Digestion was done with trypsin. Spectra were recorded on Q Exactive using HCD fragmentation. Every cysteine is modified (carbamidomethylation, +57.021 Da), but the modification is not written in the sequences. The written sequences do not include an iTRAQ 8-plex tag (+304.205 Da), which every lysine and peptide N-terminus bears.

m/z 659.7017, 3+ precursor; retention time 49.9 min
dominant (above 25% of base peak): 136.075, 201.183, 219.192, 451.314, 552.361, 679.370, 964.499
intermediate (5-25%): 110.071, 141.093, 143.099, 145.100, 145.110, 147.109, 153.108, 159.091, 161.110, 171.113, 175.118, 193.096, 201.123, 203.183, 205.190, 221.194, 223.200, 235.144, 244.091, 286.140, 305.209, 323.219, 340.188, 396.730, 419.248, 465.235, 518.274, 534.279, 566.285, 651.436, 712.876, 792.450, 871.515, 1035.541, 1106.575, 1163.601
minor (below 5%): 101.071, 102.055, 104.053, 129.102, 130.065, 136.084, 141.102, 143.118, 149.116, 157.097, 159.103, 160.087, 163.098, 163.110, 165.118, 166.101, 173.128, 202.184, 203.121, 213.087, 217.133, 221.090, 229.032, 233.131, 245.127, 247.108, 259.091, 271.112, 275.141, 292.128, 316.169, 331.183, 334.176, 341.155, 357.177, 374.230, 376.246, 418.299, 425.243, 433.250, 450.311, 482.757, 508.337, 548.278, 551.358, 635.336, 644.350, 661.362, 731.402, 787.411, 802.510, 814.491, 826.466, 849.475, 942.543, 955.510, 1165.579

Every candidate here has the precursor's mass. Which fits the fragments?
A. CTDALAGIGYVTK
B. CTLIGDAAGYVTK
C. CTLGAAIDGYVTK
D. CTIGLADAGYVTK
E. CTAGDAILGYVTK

B
Matched b and y ion counts: 9 for A, 15 for B, 10 for C, 13 for D and 9 for E.

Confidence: firm, 99%
Ions assigned: Imm-Y 136.075, y2 552.361, b3 679.370, y1 451.314, b6 964.499, b9 1163.601, y3 651.436, b2 566.285, b4 792.450, GY-CO internal 193.096, b7 1035.541, cleaved tag 305.209, b1 465.235, IGD internal 286.140, y5 871.515, b8 1106.575, VT internal 201.123, IG internal 171.113, GDA internal 244.091, IG-CO internal 143.118, b2-H2O 548.278, y4 814.491, y6 942.543, VT-CO internal 173.128, AGY internal 292.128, b3-H2O 661.362, b5 849.475, GY internal 221.090